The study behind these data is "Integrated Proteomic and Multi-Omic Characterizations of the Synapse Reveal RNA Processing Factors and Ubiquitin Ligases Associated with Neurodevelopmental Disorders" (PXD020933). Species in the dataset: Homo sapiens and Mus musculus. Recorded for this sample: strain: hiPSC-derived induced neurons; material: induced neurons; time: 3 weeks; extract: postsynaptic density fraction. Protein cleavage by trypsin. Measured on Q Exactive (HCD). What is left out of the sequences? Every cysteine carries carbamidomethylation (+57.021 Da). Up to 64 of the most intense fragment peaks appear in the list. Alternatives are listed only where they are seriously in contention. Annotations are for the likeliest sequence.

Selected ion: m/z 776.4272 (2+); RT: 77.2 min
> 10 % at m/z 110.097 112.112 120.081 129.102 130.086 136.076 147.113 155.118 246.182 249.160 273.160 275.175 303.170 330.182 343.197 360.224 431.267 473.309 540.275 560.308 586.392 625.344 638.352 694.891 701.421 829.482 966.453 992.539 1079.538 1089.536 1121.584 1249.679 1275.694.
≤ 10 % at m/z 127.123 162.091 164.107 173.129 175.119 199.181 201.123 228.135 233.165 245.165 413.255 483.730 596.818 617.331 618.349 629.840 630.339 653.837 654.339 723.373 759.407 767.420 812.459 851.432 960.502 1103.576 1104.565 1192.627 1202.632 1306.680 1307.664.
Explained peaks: 275.18 a2; 1121.58 y9; 129.10 y1-H2O; 992.54 y8; 147.11 y1; 360.22 y3; 1249.68 y10; 560.31 b4; 303.17 b2; 625.34 y10^2; 586.39 y5; 246.18 y2; 136.08 imm Y; 130.09 y1-NH3; 473.31 y4; 1079.54 b8; 966.45 b7; 829.48 y7; 431.27 b3; 701.42 y6; 343.20 y3-NH3; 540.28 b8^2; 1192.63 b9; 1103.58 y9-H2O; 162.09 a1; 723.37 b5; 767.42 parent-H2O^2; 483.73 b7^2; 1104.57 y9-NH3; 1306.68 b10; 228.14 internal-LN; 596.82 b9^2; 654.34 b10^2+i; 413.26 b3-H2O; 812.46 y7-NH3; 851.43 b6; 653.84 b10^2
Top candidate: (+26)-YLKEYQDLLNVK
Certainty: low
Measured neutral mass: 1550.840 Da